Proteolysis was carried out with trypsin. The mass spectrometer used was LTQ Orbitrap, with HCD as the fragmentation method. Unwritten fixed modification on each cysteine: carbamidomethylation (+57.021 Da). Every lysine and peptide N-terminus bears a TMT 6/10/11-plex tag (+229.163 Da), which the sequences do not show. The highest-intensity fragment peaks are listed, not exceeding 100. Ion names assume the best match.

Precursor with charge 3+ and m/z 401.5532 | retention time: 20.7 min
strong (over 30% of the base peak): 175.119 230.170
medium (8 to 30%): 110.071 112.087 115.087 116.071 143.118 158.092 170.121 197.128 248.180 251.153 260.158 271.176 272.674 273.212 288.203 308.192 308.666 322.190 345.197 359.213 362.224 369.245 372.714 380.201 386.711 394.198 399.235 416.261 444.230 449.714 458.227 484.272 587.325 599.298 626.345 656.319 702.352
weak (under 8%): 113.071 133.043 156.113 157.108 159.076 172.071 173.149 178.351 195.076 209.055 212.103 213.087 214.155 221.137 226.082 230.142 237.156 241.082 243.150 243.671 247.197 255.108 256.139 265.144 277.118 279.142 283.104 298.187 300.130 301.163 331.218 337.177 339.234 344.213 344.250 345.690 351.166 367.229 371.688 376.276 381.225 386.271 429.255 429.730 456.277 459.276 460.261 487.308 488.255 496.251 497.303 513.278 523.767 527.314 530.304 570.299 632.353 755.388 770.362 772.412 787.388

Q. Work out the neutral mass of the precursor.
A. Using (m/z − 1.00728) × 3, the mass is 1201.638 Da.

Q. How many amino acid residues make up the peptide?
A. Number of residues: 8.

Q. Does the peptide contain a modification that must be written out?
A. Yes, namely deamidation on N3.

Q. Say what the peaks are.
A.
- y1 +R, 175.119
- y2 +L, 288.203
- y3 +Q, 416.261
- y4 +N, 530.304
- y5 +G, 587.325
- y6 +N(deam), 702.352
- y7^2+ +R, 429.730
- b1 +D, 345.197
- b2^2+ +R, 251.153
- b3^2+ +N(deam), 308.666
- b4^2+ +G, 337.177
- b5 +N, 787.388
- b5^2+, 394.198
- b6^2+ +Q, 458.227
- y1-H2O, 157.108
- y1-NH3, 158.092
- y2-NH3, 271.176
- y3-NH3, 399.235
- y4-NH3, 513.278
- y5-NH3, 570.299
- b2-NH3, 484.272
- b3-NH3, 599.298
- b4-NH3, 656.319
- b5-NH3, 770.362
- b6-NH3^2+, 449.714
- int. GNQ, 300.130
- immonium R-NH3, 112.087
- tag ion, 230.170

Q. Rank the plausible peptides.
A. DRN(deam)GNQLR [very high]

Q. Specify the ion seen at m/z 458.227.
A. mz=458.227; ion=b6^2+; description=the first 6 residues (DRNGNQ), charge 2+